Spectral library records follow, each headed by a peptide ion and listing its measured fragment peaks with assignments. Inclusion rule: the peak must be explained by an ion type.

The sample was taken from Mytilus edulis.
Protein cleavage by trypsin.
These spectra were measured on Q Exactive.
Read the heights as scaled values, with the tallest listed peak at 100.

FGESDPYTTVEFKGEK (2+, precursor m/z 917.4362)
  <129.102, 41> y1-H2O
  <130.085, 7> y1-NH3
  <136.075, 38> Imm-Y
  <147.112, 11> y1
  <205.096, 18> b2
  <333.176, 12> y3
  <334.139, 33> b3
  <389.131, 10> int. GESD
  <461.268, 12> y4
  <536.193, 9> b5
  <608.335, 36> y5
  <737.378, 37> y6
  <836.443, 14> y7
  <937.492, 38> y8
  <1038.552, 35> y9
  <1201.611, 13> y10
  <1280.667, 13> y11-H2O
  <1298.653, 100> y11
  <1500.728, 17> y13
Confidence: good

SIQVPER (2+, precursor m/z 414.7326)
  <60.045, 5> a1
  <70.065, 30> Imm-P
  <72.081, 19> Imm-V
  <84.045, 17> Imm-E-H2O
  <86.097, 80> Imm-L/I
  <101.071, 25> Imm-Q
  <102.055, 4> Imm-E
  <112.087, 4> Imm-R-NH3
  <158.092, 4> y1-NH3
  <173.128, 100> a2
  <175.118, 29> y1
  <183.112, 10> b2-H2O
  <199.107, 2> int. PE-CO
  <200.139, 7> int. QV-CO
  <201.126, 16> b2
  <227.102, 5> int. PE
  <228.133, 2> int. QV
  <242.150, 2> int. IQ
  <305.670, 10> y5-H2O^2+
  <326.171, 2> int. VPE
  <329.181, 6> b3
  <383.204, 1> y3-H2O
  <384.187, 14> y3-NH3
  <401.213, 39> y3
  <500.282, 23> y4
  <610.329, 5> y5-H2O
  <611.317, 9> y5-NH3
  <628.340, 47> y5
Confidence: good

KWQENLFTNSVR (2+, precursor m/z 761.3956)
  <120.080, 32> Imm-F
  <159.091, 37> Imm-W
  <159.112, 15> int. SV-CO
  <169.096, 7> int. SV-H2O
  <175.118, 34> y1
  <187.107, 4> int. SV
  <216.097, 4> int. TN
  <226.081, 4> int. EN-H2O
  <244.092, 7> int. EN
  <258.107, 5> int. QE
  <298.153, 25> b2-NH3
  <315.143, 10> int. WQ
  <315.179, 7> b2
  <361.218, 8> y3
  <425.226, 4> b3-H2O
  <443.235, 9> b3
  <475.259, 10> y4
  <572.286, 9> b4
  <576.310, 22> y5
  <669.299, 4> b5-NH3
  <706.347, 4> y6-NH3
  <723.377, 37> y6
  <752.875, 12> prec-NH3^2+
  <836.465, 15> y7
  <950.501, 44> y8
  <1062.516, 4> y9-NH3
  <1079.543, 65> y9
  <1189.581, 9> y10-H2O
  <1190.575, 32> y10-NH3
  <1207.598, 100> y10
  <1393.680, 56> y11
Confidence: firm

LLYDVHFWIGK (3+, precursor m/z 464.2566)
  <110.071, 62> Imm-H
  <120.081, 100> Imm-F
  <129.102, 78> y1-H2O
  <130.086, 35> y1-NH3
  <136.075, 92> Imm-Y
  <147.112, 33> y1
  <159.092, 15> Imm-W
  <187.107, 9> y2-NH3
  <199.180, 82> a2
  <204.133, 72> y2
  <279.096, 14> int. YD
  <317.218, 16> y3
  <334.151, 13> int. FW
  <352.163, 8> int. DVH
  <384.202, 9> int. VHF
  <394.215, 19> y6^2+
  <503.298, 12> y4
  <515.223, 15> int. YDVH
  <582.799, 10> y9^2+
  <650.364, 49> y5
Confidence: firm